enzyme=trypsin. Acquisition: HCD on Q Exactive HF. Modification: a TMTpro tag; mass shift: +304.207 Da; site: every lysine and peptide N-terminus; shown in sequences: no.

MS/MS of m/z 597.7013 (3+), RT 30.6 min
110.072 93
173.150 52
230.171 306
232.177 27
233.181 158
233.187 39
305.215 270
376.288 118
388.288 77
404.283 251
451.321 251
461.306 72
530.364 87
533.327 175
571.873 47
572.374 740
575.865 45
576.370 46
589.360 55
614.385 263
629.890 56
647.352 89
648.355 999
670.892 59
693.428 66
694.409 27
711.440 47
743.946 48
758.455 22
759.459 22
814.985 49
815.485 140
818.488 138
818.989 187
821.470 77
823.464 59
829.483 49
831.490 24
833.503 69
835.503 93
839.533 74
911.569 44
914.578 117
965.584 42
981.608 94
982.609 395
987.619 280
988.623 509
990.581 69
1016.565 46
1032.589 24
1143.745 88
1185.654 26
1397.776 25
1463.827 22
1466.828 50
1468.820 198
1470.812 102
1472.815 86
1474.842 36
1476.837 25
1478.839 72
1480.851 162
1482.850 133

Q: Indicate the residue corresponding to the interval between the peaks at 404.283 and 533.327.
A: Subtraction gives 129.044, which matches the residue mass of glutamate (E) (129.043).

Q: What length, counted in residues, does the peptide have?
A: Peptide length = 7 residues.

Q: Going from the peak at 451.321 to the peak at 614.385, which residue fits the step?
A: That is a gap of 163.064, so it matches tyrosine (Y) (residue mass 163.063).

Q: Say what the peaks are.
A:
648.355 → b(3)
572.374 → y(4)^2
305.215 → cleaved tag
614.385 → y(2)
451.321 → y(1)
404.283 → b(1)
533.327 → b(2)
376.288 → a(1)
1143.745 → y(4)
693.428 → internal-PKY
670.892 → b(6)^2
629.890 → y(5)^2
589.360 → b(5)^2
694.409 → y(6)^2

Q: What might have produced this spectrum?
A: VEDPKYK (very high)

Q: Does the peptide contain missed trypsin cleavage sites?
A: The chain stayed uncut after K5, which makes 1.

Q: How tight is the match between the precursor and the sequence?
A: Theoretical m/z = 597.6993, thus error = +3.4 ppm.

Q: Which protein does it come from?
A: ADP-ribose glycohydrolase MACROD1 (Macrod1, Q922B1), residues 137 to 143.